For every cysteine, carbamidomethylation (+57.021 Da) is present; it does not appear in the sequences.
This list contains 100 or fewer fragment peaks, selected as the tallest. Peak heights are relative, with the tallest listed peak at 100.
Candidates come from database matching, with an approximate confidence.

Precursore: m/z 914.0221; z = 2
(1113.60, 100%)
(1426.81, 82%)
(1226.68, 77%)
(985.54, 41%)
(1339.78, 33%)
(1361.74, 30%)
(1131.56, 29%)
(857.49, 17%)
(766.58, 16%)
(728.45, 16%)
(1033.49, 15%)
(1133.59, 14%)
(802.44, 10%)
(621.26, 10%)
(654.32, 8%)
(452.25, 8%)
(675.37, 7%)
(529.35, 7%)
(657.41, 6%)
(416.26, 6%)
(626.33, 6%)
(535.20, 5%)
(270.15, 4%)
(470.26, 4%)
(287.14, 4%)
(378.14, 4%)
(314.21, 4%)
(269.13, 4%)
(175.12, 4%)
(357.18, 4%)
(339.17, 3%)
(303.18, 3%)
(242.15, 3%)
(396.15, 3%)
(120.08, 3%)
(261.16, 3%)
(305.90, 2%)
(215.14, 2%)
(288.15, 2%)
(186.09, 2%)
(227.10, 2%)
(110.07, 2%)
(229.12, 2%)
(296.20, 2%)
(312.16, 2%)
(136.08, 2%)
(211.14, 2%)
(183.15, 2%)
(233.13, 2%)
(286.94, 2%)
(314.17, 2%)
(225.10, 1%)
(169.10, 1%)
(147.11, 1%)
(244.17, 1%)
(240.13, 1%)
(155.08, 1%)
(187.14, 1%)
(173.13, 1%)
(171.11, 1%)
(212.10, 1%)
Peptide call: SSLLSLLQQEAQLLQR
Confidence: 99%
Could also be: n/a
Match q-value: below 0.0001
Identified fragments:
- y9, 1113.60
- y12, 1426.81
- y10, 1226.68
- y8, 985.54
- y11, 1339.78
- y7, 857.49
- y6, 728.45
- y4, 529.35
- y5, 657.41
- y3, 416.26
- b3-H2O, 270.15
- b5-H2O, 470.26
- int. SLL, 314.21
- y1, 175.12
- y2, 303.18
- int. LQ, 242.15
- b3, 288.15
- int. SLL-H2O, 296.20

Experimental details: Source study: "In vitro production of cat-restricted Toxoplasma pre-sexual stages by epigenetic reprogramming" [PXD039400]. Species in the dataset: Homo sapiens and Toxoplasma gondii RH. The peptides come from proteins digested with trypsin. The measurements were made on Q Exactive HF.